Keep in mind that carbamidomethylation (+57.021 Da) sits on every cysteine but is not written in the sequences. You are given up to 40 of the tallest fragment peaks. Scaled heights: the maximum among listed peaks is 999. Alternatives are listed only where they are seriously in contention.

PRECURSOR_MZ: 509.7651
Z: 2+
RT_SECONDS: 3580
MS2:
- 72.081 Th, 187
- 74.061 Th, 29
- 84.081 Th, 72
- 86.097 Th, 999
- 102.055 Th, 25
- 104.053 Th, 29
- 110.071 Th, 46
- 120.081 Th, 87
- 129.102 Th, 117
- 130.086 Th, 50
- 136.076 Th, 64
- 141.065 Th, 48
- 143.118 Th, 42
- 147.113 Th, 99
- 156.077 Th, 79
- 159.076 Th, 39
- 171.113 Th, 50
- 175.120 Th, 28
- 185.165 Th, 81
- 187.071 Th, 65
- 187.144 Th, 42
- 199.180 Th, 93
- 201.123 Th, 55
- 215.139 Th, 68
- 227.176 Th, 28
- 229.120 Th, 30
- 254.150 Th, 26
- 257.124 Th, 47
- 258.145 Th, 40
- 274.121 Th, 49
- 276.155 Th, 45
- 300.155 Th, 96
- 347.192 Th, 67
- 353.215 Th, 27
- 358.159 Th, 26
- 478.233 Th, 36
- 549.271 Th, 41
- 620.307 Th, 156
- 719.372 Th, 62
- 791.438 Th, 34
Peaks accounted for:
y1+ 147.113
y2+ 276.155
y3+ 347.192
y4+ 478.233
y5+ 549.271
y6+ 620.307
y7+ 719.372
b2+ 187.071
b3+ 300.155
y1-H2O+ 129.102
y1-NH3+ 130.086
y2-H2O+ 258.145
a2+ 159.076
VA-CO internal 143.118
VA internal 171.113
DL-CO internal 201.123
DL internal 229.120
AAM internal 274.121
immonium V 72.081
immonium K-NH3 84.081
immonium L/I 86.097
immonium E 102.055
immonium M 104.053
Possible sequences:
1. ADLVAAMAEK [0.99]
PTMs: none | Bonds covered: 8 of 9 | Observed mass: 1017.516 Da

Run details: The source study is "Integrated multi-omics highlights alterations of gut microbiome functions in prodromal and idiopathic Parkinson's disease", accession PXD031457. Conditions of this sample: organism: human gut metagenome; material: feces. Digested with trypsin. Mass spectrometer used: Q Exactive HF.